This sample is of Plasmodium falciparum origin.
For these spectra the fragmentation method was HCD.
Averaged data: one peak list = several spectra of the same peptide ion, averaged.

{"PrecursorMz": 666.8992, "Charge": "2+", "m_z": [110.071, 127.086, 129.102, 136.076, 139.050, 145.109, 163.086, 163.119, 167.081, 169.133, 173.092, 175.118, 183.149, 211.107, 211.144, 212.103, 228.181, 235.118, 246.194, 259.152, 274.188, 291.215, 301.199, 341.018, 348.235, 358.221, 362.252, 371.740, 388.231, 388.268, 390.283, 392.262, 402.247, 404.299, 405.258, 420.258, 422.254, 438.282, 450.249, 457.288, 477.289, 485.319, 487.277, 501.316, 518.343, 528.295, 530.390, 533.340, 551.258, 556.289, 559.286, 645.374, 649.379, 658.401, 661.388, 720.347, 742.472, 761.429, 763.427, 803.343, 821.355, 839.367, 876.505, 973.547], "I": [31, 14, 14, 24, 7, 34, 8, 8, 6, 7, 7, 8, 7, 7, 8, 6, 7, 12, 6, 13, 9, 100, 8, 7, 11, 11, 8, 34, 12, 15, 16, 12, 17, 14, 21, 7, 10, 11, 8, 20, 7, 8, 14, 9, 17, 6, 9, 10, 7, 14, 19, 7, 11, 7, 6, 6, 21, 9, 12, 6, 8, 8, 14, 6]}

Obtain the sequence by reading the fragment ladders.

Charge 2+ and m/z 666.8992 put the neutral mass of the precursor at 1331.784 Da.

Starting from water plus a proton (19.018), the y series reads from the C-terminus:
y1 291.215: +272.197 = K(+144.10)
y2 405.258: +114.043 = N
y3 518.343: +113.085 = L/I
y4 649.379: +131.036 = M
y5 763.427: +114.048 = N
y6 876.505: +113.078 = L/I
Beyond the last y ion, up to the whole peptide (MH+): 456.29 = a mass that would fit R + R, after taking off the terminal +144.10

From the N-terminus, the b series, with one proton (1.007) as its origin:
b1 259.152: +258.145 = N with the terminal +144.10
b2 358.221: +99.069 = V
b3 457.288: +99.067 = V

(itraq4)-NVVINMLNK(itraq4) matches; calculated mass 1331.784 Da. The ladders do not distinguish L from I.

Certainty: 99%
Assigned peaks: y1 = 291.215 | whole tag = 145.109 | y2 = 405.258 | b3 = 457.288 | y3 = 518.343 | y6 = 876.505 | b1 = 259.152 | y2-NH3 = 388.231 | y5 = 763.427 | y4 = 649.379 | b2 = 358.221 | y1-NH3 = 274.188 | y3-NH3 = 501.316